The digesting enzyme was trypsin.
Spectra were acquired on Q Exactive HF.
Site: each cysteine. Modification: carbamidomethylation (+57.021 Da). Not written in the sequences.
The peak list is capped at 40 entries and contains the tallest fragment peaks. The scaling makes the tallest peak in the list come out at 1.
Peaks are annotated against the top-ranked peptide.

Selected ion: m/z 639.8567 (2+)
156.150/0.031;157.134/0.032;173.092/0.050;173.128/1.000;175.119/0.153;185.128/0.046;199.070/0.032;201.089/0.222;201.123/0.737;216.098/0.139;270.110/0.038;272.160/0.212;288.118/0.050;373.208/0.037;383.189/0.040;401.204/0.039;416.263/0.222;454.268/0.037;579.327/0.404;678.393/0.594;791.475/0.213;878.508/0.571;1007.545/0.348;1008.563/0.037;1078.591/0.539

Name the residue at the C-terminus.
That is arginine (R).

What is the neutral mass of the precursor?
It is 1277.699 Da, since (m/z − 1.00728) × 2 gives that value.

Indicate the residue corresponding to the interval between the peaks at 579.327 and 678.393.
Observed 99.066, residue mass 99.068, matched to valine (V).

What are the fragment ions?
175.119 = y1 +R | 416.263 = y4 +GAL | 579.327 = y5 +Y | 678.393 = y6 +V | 791.475 = y7 +I | 878.508 = y8 +S | 1007.545 = y9 +E | 1078.591 = y10 +A | 201.123 = b2 +SL | 272.160 = b3 +A | 401.204 = b4 +E | 383.189 = b4-H2O | 173.128 = a2 | 373.208 = a4 | 157.134 = internal-LA-CO | 173.092 = internal-AE-CO | 185.128 = internal-LA | 201.089 = internal-AE | 270.110 = internal-AES-H2O | 288.118 = internal-AES

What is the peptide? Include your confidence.
* SLAESIVYGALR, probability 0.99